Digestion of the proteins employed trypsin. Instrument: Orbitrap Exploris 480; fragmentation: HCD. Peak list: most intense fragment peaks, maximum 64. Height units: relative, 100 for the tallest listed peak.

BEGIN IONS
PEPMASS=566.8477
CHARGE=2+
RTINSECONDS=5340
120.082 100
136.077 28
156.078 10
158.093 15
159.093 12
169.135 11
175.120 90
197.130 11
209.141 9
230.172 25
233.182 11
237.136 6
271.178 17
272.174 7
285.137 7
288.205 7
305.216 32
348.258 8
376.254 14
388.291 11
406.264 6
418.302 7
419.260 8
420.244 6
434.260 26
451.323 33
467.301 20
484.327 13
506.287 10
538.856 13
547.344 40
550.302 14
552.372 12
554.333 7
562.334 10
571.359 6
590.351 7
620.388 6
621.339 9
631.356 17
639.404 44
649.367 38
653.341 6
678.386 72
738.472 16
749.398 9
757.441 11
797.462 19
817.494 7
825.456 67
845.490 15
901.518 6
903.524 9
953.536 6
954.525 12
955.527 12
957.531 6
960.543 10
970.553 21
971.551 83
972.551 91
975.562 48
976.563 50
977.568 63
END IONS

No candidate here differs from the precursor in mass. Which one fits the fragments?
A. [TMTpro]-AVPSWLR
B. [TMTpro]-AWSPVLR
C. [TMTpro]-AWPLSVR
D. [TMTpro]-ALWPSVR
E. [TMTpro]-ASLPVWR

Select B ([TMTpro]-AWSPVLR). Matched b and y ions stand at 5 for A, 9 for B, 5 for C, 3 for D and 3 for E.

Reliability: 0.95
Labelled peaks: y1 at 175.12; y2 at 288.21; y4 at 484.33; y5 at 571.36; y6 at 757.44; b1 at 376.25; b2 at 562.33; b3 at 649.37; b5 at 845.49; y1-NH3 at 158.09; y2-NH3 at 271.18; y4-NH3 at 467.30; y5-NH3 at 554.33; b3-H2O at 631.36; a1 at 348.26; a5 at 817.49; immonium W at 159.09; tag ion at 305.22